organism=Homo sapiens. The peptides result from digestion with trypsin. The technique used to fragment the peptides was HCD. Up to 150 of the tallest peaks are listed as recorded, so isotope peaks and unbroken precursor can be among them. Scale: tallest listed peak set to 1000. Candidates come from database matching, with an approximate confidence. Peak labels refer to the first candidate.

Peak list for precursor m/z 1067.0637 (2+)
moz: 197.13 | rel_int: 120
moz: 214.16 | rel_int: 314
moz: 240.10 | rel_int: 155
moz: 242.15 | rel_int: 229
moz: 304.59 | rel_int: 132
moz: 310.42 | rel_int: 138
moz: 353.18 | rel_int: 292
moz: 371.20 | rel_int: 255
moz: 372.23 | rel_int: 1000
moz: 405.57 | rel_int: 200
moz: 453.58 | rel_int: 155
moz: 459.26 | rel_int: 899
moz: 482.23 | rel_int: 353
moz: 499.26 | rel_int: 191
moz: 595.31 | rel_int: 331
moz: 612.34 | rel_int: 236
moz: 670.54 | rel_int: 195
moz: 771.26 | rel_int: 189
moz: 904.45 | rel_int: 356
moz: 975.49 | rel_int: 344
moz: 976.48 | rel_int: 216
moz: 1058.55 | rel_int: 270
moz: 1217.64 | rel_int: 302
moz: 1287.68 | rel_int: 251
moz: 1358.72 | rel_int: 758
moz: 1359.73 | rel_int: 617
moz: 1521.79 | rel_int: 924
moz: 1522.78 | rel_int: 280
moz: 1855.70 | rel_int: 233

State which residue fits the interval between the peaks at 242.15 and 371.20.
The residue mass of glutamate (E) is 129.04, which matches the gap of 129.05.

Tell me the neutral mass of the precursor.
A neutral mass of 2132.113 Da follows from (m/z − 1.00728) × 2.

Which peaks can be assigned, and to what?
| m/z | ion |
|---|---|
| 214.16 | a2 |
| 242.15 | b2 |
| 353.18 | b3-H2O |
| 371.20 | b3 |
| 372.23 | y4 |
| 459.26 | y5 |
| 482.23 | b4-NH3 |
| 499.26 | b4 |
| 595.31 | b5-NH3 |
| 612.34 | b5 |
| 904.45 | y9 |
| 975.49 | y10 |
| 1058.55 | precursor-NH3 2+ |
| 1287.68 | y13 |
| 1358.72 | y14 |
| 1359.73 | y14 13C |
| 1521.79 | y15 |

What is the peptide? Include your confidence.
1. QIEQLYAAQLASMQVSPGAK - 99%

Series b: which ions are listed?
b2, b3, b4 and b5.

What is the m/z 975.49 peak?
That's y10 at m/z 975.49, in other words the last 10 residues (ASMQVSPGAK), charge 1+.

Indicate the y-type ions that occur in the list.
y4, y5, y9, y10, y13, y14 and y15.

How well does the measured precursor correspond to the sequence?
Calculated m/z 1067.0541 implies an error of +9.0 ppm.